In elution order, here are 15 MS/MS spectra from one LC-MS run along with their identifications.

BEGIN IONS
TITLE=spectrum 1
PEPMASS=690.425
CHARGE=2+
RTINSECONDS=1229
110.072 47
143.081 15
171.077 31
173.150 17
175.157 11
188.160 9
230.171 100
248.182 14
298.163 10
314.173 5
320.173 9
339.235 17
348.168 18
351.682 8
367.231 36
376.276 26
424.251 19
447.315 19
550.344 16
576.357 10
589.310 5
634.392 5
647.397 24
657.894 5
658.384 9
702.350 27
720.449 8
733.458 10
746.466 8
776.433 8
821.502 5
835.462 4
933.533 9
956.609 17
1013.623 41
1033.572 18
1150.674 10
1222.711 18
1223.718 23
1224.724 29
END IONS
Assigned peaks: 110.07 [H immonium], 230.17 [cleaved tag], 339.24 [a1], 367.23 [b1], 376.28 [y1], 424.25 [b2], 447.32 [y2], 576.36 [y3], 634.39 [b4], 647.40 [y4], 733.46 [b5], 746.47 [y5], 933.53 [b7], 956.61 [y7], 1013.62 [y8]
Putative peptide: [+229.1629]-HGPLVAEAK[+229.1629]
How sure: near certain

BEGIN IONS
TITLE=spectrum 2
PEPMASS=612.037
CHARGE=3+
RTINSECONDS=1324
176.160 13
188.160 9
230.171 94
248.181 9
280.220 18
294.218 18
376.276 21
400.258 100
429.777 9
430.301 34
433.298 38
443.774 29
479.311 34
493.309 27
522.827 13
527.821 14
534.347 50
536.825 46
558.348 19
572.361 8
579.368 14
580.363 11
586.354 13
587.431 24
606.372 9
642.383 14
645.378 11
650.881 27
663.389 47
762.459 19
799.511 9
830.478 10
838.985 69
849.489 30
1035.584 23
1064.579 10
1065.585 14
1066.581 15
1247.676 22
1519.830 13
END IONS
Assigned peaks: 230.17 [cleaved tag], 294.22 [b1^2+], 376.28 [y1], 400.26 [b3^2+], 433.30 [y2], 443.77 [b4^2+], 493.31 [b5^2+], 527.82 [b6-H2O^2+], 534.35 [y3], 536.83 [b6^2+], 586.35 [b7^2+], 587.43 [b1], 645.38 [y4-H2O], 650.88 [b8^2+], 663.39 [y4], 762.46 [y5], 799.51 [b3], 849.49 [y6], 1035.58 [y8], 1247.68 [y10]
Putative peptide: [+229.1629]-K[+229.1629]PDSVSVETGK[+229.1629]
How sure: near certain

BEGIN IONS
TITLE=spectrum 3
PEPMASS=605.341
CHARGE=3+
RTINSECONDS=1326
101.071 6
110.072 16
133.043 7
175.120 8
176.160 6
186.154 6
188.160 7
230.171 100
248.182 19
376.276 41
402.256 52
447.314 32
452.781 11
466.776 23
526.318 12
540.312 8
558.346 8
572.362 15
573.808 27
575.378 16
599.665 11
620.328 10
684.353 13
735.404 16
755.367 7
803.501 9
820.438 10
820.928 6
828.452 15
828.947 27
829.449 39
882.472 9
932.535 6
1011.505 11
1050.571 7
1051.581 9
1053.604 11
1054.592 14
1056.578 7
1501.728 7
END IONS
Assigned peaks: 101.07 [Q immonium], 133.04 [C(cam) immonium], 230.17 [cleaved tag], 376.28 [y1], 402.26 [b3^2+], 447.31 [y2], 466.78 [b4^2+], 540.31 [b5^2+], 558.35 [y3-NH3], 575.38 [y3], 599.67 [parent-NH3^3+], 620.33 [b6^2+], 684.35 [b7^2+], 735.40 [y4], 803.50 [b3], 882.47 [y5], 1011.51 [y6]
Putative peptide: [+229.1629]-K[+229.1629]TDEFC[+57.0215]QAK[+229.1629]
How sure: near certain

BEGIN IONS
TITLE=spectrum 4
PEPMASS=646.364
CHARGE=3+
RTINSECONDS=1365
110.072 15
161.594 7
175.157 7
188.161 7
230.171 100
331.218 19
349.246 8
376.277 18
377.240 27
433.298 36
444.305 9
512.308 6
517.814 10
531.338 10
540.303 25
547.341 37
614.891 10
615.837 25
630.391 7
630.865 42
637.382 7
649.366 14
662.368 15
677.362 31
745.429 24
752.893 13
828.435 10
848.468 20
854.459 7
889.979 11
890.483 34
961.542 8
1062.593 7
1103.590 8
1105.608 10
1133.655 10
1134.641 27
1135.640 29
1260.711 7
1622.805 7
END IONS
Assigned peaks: 110.07 [H immonium], 230.17 [cleaved tag], 349.25 [a1], 376.28 [y1], 377.24 [b1], 433.30 [y2], 512.31 [a2], 517.81 [y5^2+], 540.30 [b2], 630.87 [b6^2+], 649.37 [a3], 677.36 [b3], 752.89 [b8^2+], 828.44 [internal PEK[+229.1629]ED], 1260.71 [b6]
Putative peptide: [+229.1629]-FYHPEK[+229.1629]EDGK[+229.1629]
How sure: near certain

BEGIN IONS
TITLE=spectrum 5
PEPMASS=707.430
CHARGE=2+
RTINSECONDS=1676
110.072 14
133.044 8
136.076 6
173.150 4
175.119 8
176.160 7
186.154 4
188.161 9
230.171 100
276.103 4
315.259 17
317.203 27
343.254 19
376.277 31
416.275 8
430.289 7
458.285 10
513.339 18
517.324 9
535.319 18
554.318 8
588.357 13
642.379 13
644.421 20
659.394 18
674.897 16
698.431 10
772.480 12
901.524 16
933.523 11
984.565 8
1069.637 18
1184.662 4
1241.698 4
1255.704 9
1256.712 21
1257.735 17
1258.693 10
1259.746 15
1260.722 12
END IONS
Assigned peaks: 110.07 [H immonium], 230.17 [cleaved tag], 317.20 [b1], 376.28 [y1], 430.29 [b2], 513.34 [y2], 517.32 [b3], 588.36 [b4], 642.38 [y3], 659.39 [b5], 698.43 [parent-H2O^2+], 772.48 [b6], 901.52 [b7], 984.57 [y7]
Putative peptide: [+229.1629]-SISAALEHK[+229.1629]
How sure: near certain

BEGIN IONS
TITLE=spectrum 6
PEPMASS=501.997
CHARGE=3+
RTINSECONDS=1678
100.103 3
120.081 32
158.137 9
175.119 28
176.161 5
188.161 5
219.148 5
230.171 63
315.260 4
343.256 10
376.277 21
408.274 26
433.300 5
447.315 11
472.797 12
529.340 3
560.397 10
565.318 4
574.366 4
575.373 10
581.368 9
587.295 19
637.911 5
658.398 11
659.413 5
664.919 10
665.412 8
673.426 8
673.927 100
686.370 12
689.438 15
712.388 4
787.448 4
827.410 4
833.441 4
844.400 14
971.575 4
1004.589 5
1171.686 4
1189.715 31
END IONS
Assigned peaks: 230.17 [cleaved tag], 315.26 [a1], 343.26 [b1], 376.28 [y1], 408.27 [b3^2+], 447.32 [y2], 472.80 [b4^2+], 529.34 [b5^2+], 560.40 [y3], 581.37 [y6^2+], 689.44 [y4], 787.45 [y5-NH3]
Putative peptide: [+229.1629]-IK[+229.1629]DELAK[+229.1629]
How sure: near certain

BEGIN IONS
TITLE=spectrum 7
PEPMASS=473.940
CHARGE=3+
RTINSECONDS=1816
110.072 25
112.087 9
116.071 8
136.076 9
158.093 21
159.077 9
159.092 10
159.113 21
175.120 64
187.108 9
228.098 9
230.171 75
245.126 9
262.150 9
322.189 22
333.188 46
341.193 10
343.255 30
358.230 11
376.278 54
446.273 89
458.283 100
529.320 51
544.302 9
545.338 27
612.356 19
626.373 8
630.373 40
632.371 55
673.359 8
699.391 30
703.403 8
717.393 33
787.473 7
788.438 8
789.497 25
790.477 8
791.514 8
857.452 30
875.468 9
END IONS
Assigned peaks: 112.09 [R-NH3 immonium], 158.09 [y1-NH3], 159.08 [internal SA], 159.11 [internal SV-CO], 175.12 [y1], 187.11 [internal SV], 230.17 [cleaved tag], 245.13 [y2-NH3], 262.15 [y2], 333.19 [y3], 343.26 [b1], 446.27 [y4], 458.28 [b2], 529.32 [b3], 545.34 [y5], 612.36 [b4-H2O], 630.37 [b4], 632.37 [y6], 699.39 [b5-H2O], 703.40 [y7], 717.39 [b5], 788.44 [b6], 857.45 [b7-H2O], 875.47 [b7]
Putative peptide: [+229.1629]-IDATSASVLASR
How sure: near certain

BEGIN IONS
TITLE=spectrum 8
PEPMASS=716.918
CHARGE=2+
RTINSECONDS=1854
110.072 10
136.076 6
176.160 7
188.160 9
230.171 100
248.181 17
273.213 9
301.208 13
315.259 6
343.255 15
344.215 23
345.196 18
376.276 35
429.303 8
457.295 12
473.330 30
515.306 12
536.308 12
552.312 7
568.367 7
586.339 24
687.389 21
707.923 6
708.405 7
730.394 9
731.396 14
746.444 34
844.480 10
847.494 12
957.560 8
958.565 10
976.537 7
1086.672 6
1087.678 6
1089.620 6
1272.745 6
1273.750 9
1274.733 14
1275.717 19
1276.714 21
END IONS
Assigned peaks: 230.17 [cleaved tag], 344.22 [b1], 376.28 [y1], 429.30 [a2], 457.30 [b2], 536.31 [y2], 586.34 [b3], 687.39 [b4], 708.41 [parent-NH3^2+], 746.44 [y4], 847.49 [y5], 976.54 [y6], 1089.62 [y7]
Putative peptide: [+229.1629]-NLETPLC[+57.0215]K[+229.1629]
How sure: near certain

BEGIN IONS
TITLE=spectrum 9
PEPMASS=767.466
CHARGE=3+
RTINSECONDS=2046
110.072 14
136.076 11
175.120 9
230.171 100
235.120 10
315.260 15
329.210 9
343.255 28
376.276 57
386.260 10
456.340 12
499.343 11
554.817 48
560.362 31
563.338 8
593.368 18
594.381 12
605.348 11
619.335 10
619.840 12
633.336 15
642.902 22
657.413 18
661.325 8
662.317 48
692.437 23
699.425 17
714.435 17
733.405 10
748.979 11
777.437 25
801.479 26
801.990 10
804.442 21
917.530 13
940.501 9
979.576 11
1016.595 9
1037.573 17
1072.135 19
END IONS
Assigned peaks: 230.17 [cleaved tag], 315.26 [a1], 343.26 [b1], 376.28 [y1], 456.34 [b2], 593.37 [b7^2+], 605.35 [y3], 642.90 [b8^2+], 692.44 [b9^2+], 699.43 [b5], 733.41 [y4], 748.98 [b10^2+], 804.44 [y5], 917.53 [y6], 979.58 [y14^2+], 1016.60 [y7]
Putative peptide: [+229.1629]-IIAGDK[+229.1629]EVVIAQNDK[+229.1629]
How sure: near certain

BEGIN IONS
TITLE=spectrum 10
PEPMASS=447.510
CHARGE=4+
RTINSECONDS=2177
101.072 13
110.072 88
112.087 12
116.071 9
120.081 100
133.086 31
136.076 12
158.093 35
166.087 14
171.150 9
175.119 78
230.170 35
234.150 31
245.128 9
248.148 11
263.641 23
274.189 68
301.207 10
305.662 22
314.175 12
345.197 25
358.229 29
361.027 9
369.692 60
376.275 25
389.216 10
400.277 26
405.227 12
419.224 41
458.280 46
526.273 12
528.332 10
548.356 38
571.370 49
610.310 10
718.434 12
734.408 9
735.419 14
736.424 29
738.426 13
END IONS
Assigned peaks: 101.07 [Q immonium], 110.07 [H immonium], 112.09 [R-NH3 immonium], 158.09 [y1-NH3], 175.12 [y1], 230.17 [cleaved tag], 248.15 [b3^2+], 263.64 [y4^2+], 274.19 [y2], 301.21 [b1], 305.66 [b4^2+], 358.23 [b2], 369.69 [b5^2+], 389.22 [y3], 419.22 [b6^2+], 526.27 [y4], 610.31 [b4], 735.42 [y6-NH3]
Putative peptide: [+229.1629]-AGHDQVVVLLHDVR
How sure: near certain

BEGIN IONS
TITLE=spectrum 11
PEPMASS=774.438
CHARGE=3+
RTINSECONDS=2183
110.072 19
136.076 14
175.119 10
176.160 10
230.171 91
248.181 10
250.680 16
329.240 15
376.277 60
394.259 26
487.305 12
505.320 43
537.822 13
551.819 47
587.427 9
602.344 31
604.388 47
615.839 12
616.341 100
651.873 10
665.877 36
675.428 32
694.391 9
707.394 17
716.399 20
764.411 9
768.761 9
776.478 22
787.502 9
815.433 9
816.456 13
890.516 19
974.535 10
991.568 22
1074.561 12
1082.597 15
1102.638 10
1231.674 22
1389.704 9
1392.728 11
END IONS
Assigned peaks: 230.17 [cleaved tag], 376.28 [y1], 394.26 [b3^2+], 505.32 [y2], 551.82 [b5^2+], 587.43 [b1], 604.39 [y3], 616.34 [b6^2+], 665.88 [b7^2+], 675.43 [y4], 707.39 [b8-H2O^2+], 716.40 [b8^2+], 764.41 [b9-H2O^2+], 768.76 [parent-NH3^3+], 776.48 [y5], 815.43 [b10-NH3^2+], 890.52 [y6], 974.54 [y7-NH3], 991.57 [y7], 1102.64 [b5], 1231.67 [b6]
Putative peptide: [+229.1629]-K[+229.1629]AEWEEVTNTAVEK[+229.1629]
How sure: near certain

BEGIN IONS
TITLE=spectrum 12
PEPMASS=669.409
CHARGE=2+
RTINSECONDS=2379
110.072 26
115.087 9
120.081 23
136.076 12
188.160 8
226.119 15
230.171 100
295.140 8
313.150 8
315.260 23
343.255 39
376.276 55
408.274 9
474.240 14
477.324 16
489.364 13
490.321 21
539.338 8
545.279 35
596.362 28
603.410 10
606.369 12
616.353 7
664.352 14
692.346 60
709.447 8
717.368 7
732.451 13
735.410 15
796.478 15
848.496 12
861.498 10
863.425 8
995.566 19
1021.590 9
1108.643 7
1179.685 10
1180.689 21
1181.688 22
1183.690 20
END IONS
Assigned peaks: 120.08 [F immonium], 230.17 [cleaved tag], 315.26 [a1], 343.26 [b1], 376.28 [y1], 477.32 [y2], 490.32 [b2], 603.41 [b3], 606.37 [y3], 732.45 [b4], 735.41 [y4], 848.50 [y5], 861.50 [b5], 995.57 [y6]
Putative peptide: [+229.1629]-LFLEETK[+229.1629]
How sure: near certain

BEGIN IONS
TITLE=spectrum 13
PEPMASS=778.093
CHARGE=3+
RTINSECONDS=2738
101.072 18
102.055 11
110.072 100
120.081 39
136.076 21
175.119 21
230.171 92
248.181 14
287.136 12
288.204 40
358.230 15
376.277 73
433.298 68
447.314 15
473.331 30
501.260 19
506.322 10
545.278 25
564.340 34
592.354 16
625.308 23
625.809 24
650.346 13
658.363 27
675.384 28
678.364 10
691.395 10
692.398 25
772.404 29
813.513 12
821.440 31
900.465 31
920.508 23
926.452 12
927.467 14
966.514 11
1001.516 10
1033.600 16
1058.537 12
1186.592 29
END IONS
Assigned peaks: 101.07 [Q immonium], 102.06 [E immonium], 230.17 [cleaved tag], 287.14 [internal QTG], 376.28 [y1], 433.30 [y2], 545.28 [b3], 564.34 [y3], 658.36 [b4], 692.40 [y4], 772.40 [b5], 821.44 [y5], 900.47 [b6], 920.51 [y6], 1001.52 [b7], 1033.60 [y7], 1058.54 [b8], 1186.59 [b9]
Putative peptide: [+229.1629]-ADELNQTGQILVEQMGK[+229.1629]
How sure: near certain

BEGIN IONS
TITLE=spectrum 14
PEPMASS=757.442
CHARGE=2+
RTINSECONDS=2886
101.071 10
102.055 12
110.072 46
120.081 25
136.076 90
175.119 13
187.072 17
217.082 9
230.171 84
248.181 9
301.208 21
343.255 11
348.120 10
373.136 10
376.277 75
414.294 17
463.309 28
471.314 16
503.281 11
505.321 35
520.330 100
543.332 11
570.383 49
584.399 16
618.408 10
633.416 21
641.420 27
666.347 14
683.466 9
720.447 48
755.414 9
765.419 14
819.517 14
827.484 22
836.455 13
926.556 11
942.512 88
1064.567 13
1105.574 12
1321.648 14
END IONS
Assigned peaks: 102.06 [E immonium], 120.08 [F immonium], 230.17 [cleaved tag], 301.21 [b1], 376.28 [y1], 414.29 [b2], 543.33 [b3]
Putative peptide: [+229.1629]-ALEAFETFK[+229.1629]
How sure: very likely

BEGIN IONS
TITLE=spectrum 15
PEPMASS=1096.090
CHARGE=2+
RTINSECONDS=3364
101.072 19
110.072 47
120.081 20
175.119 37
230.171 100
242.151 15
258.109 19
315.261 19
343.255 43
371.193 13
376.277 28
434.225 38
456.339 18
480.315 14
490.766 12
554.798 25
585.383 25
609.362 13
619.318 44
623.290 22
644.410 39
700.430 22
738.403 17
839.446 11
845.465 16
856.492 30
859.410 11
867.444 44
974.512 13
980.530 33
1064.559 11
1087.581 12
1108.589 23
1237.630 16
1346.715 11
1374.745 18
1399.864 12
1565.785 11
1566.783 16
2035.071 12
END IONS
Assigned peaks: 101.07 [Q immonium], 120.08 [F immonium], 175.12 [y1], 230.17 [cleaved tag], 315.26 [a1], 343.26 [b1], 456.34 [b2], 585.38 [b3], 845.47 [b5], 859.41 [y16-H2O^2+], 974.51 [b6], 1087.58 [parent-NH3^2+], 1346.72 [y13]
Putative peptide: [+229.1629]-LLEMEEQAAFLVGSATPR
How sure: very likely

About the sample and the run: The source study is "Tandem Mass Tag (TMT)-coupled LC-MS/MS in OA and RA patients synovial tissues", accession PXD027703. organism=Homo sapiens. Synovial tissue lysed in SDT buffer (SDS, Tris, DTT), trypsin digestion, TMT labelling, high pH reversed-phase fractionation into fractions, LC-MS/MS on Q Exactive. Sample conditions: run type: fraction series; material: synovial tissue; mixed groups: rheumatoid arthritis pools and osteoarthritis pools; extract: high pH reversed-phase peptide fraction. Digested with trypsin. Fragmentation was carried out by HCD, with Q Exactive as the instrument.